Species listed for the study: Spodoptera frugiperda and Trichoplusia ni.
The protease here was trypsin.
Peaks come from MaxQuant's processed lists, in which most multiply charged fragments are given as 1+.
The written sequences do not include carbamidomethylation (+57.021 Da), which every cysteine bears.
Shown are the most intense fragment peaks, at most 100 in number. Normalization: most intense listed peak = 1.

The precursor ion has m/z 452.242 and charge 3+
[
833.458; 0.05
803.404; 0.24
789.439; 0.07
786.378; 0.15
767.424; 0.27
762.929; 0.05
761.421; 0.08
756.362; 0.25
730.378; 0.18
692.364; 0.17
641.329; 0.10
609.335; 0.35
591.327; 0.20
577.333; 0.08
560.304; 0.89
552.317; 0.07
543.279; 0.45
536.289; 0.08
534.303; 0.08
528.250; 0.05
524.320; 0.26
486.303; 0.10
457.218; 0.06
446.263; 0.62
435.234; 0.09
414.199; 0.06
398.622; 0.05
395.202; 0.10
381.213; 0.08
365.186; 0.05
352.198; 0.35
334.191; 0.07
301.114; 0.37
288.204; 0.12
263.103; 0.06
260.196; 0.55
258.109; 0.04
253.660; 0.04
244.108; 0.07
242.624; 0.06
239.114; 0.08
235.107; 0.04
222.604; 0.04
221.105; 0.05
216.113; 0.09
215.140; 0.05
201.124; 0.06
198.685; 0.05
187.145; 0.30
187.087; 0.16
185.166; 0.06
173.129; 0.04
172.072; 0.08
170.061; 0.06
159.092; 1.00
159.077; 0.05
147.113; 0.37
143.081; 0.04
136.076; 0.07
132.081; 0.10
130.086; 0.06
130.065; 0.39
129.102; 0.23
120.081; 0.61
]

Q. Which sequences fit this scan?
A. TLHTVGWNGEIK
Estimated probability: 0.90
Other candidates: TLHTVGWNGELK (prob. 0.05)

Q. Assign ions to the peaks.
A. y1-H2O = 129.102, y1-NH3 = 130.086, y1 = 147.113, immonium W = 159.092, NG internal = 172.072, TV-CO internal = 173.129, a2 = 187.145, TV internal = 201.124, b2 = 215.140, GW-CO internal = 216.113, HT-H2O internal = 221.105, HT internal = 239.114, GW internal = 244.108, y2 = 260.196, NGE internal = 301.114, b3-H2O = 334.191, b3 = 352.198, y6-NH3 2+ = 365.186, HTVG internal = 395.202, NGEI internal = 414.199, b4-H2O = 435.234, y4 = 446.263, VGWN internal = 457.218, a5 = 524.320, b5-H2O = 534.303, y5-NH3 = 543.279, b5 = 552.317, y5 = 560.304, b6-H2O = 591.327, b6 = 609.335, y7-NH3 = 786.378, y7 = 803.404

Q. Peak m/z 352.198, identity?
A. m/z 352.198 is labelled b3, which refers to the first 3 residues (TLH), charge 1+.

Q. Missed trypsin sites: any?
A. None were missed.

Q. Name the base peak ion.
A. The peak at m/z 159.092 is immonium W: the immonium ion of tryptophan.